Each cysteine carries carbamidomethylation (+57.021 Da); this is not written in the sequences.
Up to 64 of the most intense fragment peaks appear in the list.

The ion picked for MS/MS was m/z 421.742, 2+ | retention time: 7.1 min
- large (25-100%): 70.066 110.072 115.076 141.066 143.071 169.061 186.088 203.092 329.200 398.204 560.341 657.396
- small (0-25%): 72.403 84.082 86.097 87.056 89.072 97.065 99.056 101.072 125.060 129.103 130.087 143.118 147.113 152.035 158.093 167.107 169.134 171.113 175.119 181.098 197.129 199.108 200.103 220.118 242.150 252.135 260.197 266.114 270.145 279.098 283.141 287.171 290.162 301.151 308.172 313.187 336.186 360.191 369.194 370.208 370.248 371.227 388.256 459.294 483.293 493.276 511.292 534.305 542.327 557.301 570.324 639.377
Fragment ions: y1 = 147.113; y2 = 260.197; y3 = 388.256; y4 = 459.294; y5 = 560.341; y6 = 657.396; y6++ = 329.200; b2 = 186.088; b3 = 283.141; y1-H2O = 129.103; y1-NH3 = 130.087; y3-H2O = 370.248; y3-NH3 = 371.227; y5-H2O = 542.327; y6-H2O = 639.377; b2-NH3 = 169.061; b3-NH3 = 266.114; a2 = 158.093; internal PT-CO = 171.113; internal PT-H2O = 181.098; internal PT = 199.108; internal AQ = 200.103; internal QL = 242.150; internal PTA-H2O = 252.135; internal PTA = 270.145; internal TAQ = 301.151; internal AQL = 313.187; internal PTAQ = 398.204; internal PTAQL = 511.292; imm. P = 70.066; imm. K-NH3 = 84.082; imm. L/I = 86.097; imm. N = 87.056; imm. Q = 101.072
ID: ANPTAQLK (99%)
PTMs: none; Chemical formula: C36H63N11O12; Calculated monoisotopic mass: 841.4658 Da; Intensity explained: 58%; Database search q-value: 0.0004; From protein: Peptidoglycan-associated protein (pal, A0A0K2GHI3); Precursor neutral mass: 841.469 Da

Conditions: Organism: Nitrospira moscoviensis. Sample conditions: strain: M-1; genome: NZ_CP011801.1; material: cells; medium: NOB mineral salts medium with nitrite; setting: membrane bioreactor, steady state; extract: membrane protein fraction (DDM solubilised). The proteins underwent trypsin digestion. Analysis was carried out on Q Exactive.